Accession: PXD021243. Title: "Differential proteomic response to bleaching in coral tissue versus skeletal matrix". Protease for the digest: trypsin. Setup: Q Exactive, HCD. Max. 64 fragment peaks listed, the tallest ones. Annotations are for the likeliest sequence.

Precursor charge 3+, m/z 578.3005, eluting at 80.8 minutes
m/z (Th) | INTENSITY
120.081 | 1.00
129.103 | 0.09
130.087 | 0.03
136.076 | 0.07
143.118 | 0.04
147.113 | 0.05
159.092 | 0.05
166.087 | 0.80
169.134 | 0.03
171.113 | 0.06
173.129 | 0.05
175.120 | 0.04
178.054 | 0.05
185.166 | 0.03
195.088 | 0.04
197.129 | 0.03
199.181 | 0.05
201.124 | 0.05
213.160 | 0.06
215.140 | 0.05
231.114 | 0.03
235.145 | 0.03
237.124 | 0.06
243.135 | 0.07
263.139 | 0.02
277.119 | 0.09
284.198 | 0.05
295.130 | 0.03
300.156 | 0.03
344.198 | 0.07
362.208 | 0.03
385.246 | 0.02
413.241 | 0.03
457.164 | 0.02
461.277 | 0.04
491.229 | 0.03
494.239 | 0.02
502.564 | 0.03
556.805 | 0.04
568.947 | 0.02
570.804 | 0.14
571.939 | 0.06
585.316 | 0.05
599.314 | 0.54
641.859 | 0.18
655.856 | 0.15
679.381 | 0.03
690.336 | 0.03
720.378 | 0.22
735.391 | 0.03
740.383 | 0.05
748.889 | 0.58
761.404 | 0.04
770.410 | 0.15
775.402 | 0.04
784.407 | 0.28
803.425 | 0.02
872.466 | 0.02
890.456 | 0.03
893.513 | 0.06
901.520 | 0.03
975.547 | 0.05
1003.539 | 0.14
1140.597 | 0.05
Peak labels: 166.087 -> y1 +F; 237.124 -> y2 +A; 690.336 -> b5; 803.425 -> b6 +L; 890.456 -> b7 +S; 1003.539 -> b8 +I; 1140.597 -> b9 +H; 570.804 -> b9^2+; 599.314 -> b10^2+ +G; 655.856 -> b11^2+ +I; 720.378 -> b12^2+ +E; 748.889 -> b13^2+ +G; 784.407 -> b14^2+ +A; 775.402 -> b14-H2O^2+; 975.547 -> a8; 143.118 -> internal GI-CO; 171.113 -> internal GI; 173.129 -> internal SL-CO; 195.088 -> internal HG; 201.124 -> internal SL; 215.140 -> internal IE-CO; 243.135 -> internal IE; 300.156 -> internal GIE; 120.081 -> Imm-F; 136.076 -> Imm-Y; 159.092 -> Imm-W
Best candidate: WRYPSLSIHGIEGAF
Estimated confidence: 0.75
Other candidates: WRYPSLSLHGIEGAF 0.25
Measured neutral mass: 1731.880 Da